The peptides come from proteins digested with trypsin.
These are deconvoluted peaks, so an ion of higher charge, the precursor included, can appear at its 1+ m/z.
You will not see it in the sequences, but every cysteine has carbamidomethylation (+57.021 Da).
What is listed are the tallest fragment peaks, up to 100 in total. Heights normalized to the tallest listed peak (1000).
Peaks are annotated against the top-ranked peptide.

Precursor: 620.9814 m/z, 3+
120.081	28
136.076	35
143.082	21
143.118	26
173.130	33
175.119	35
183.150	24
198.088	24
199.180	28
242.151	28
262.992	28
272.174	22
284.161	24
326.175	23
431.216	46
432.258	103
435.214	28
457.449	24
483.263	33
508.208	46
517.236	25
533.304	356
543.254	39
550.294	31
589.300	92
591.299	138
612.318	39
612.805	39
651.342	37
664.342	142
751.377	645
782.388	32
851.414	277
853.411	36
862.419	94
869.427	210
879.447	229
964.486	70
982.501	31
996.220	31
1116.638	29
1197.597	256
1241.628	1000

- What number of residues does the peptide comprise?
  Peptide length = 17 residues.

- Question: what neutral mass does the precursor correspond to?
  (m/z − 1.00728) × 3 = 1859.922 Da.

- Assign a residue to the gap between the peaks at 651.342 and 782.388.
  Delta = 131.046; match: methionine (M) (residue mass 131.040).

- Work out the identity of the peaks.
  - y1, 175.12
- y4, 432.26
- y5, 533.30
- y6, 664.34
- y7, 751.38
- y8, 879.45
- b5, 550.29
- b6, 651.34
- b6++, 326.18
- b7, 782.39
- b8, 869.43
- b8++, 435.21
- b9, 982.50
- b11, 1197.60
- y8-NH3, 862.42
- y8-H2O++, 431.22
- b8-H2O, 851.41
- b9-H2O, 964.49
- a2, 199.18
- int. LQ, 242.15

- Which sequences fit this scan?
    IIAHDTMSLQSMTSLGR - firm, 99%

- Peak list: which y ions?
  y1, y4, y5, y6, y7 and y8.

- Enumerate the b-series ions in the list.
  b5, b6, b7, b8, b9 and b11.

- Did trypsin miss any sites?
  Missed sites: 0.